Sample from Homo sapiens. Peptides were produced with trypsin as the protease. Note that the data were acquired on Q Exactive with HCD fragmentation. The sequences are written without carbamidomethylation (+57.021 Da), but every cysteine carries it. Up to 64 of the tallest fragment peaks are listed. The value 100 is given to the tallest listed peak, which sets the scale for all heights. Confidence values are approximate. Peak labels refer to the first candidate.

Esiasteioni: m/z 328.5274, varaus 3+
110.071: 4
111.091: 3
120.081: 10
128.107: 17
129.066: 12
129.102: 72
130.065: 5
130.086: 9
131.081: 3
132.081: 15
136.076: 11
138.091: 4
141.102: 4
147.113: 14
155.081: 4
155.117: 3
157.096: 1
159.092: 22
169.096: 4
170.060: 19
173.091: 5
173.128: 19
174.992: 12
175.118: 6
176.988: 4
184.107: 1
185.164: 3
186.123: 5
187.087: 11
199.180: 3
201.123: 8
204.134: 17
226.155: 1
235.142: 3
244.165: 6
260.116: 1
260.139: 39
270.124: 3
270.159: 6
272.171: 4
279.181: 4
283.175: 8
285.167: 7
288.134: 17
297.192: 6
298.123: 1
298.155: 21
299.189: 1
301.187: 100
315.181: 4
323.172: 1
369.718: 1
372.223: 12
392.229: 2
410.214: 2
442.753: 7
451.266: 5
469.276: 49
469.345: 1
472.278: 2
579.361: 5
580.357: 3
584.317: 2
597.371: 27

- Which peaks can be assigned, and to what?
  147.113 y_1 | 204.134 y_2 | 301.187 y_3 | 372.223 y_4 | 469.276 y_5 | 235.142 y_5 2+ | 597.371 y_6 | 299.189 y_6 2+ | 392.229 y_7 2+ | 442.753 y_8 2+ | 201.123 b_2 | 129.102 y_1-H2O | 130.086 y_1-NH3 | 186.123 y_2-H2O | 283.175 y_3-H2O | 173.128 a_2 | 141.102 internal PA-CO | 155.081 internal PG | 169.096 internal PA | 226.155 internal KP | 260.139 internal TW-CO | 270.124 internal TW-H2O | 288.134 internal TW | 297.192 internal KPA | 315.181 internal WK | 323.172 internal PAPG | 159.092 immonium W

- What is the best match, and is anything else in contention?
  VTWKPAPGK
Confidence: 0.99
Other possibilities: none

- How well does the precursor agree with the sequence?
  We calculate m/z 328.5273, so the error is +0.4 ppm.

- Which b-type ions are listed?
  b2.

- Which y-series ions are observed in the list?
  y1, y2, y3, y4, y5, y6, y7 and y8.

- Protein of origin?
  Collagen alpha-1(XII) chain (COL12A1, Q99715), residues 1014 to 1022.